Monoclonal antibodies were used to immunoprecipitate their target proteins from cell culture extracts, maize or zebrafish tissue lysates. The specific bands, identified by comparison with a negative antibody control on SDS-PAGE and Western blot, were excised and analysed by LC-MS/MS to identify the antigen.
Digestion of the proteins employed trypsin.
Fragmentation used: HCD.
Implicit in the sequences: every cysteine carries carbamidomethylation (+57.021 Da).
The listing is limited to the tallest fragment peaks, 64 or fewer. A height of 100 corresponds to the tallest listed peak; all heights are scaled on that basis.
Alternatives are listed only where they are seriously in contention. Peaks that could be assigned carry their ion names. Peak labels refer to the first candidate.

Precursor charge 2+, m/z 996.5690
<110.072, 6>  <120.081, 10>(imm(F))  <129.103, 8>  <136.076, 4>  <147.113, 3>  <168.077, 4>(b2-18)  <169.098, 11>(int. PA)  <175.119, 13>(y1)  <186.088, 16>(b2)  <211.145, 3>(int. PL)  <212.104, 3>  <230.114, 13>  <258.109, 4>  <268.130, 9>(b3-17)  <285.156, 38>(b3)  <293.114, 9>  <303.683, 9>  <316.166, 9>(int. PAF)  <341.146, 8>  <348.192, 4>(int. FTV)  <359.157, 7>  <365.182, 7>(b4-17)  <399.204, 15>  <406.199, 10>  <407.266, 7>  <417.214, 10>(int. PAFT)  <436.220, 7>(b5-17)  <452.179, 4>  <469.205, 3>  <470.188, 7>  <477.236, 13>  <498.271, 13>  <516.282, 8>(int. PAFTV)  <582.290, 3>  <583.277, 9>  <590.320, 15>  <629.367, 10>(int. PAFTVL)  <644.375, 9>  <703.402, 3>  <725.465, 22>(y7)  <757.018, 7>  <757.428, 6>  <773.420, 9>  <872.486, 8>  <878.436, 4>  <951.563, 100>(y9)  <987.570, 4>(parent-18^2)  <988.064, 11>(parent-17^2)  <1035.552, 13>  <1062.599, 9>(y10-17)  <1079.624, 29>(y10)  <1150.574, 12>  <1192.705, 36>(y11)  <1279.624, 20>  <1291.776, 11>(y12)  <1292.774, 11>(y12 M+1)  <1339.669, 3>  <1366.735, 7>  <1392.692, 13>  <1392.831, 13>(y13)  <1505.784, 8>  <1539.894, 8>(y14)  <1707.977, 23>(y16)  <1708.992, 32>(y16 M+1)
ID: QGVPAFTVLQPEGPLAVLR
Confidence in the match: 0.99
PTMs: none; Precursor error: +1.5 ppm; Protein match: Folylpolyglutamate synthase, mitochondrial (FPGS, Q05932); Position in protein: 249-267; Residues the ladder does not order: Q1-G2, P4-A5, P11-E12, G13-L18
Probably co-isolated: QETQLLEDYVEAIEGVR (2+), giving b2 at 258.109, b3 at 359.157, y6 at 644.375, y7 at 773.420, y8 at 872.486, y9 at 1035.552, y10 at 1150.574, y11 at 1279.624, y13 at 1505.784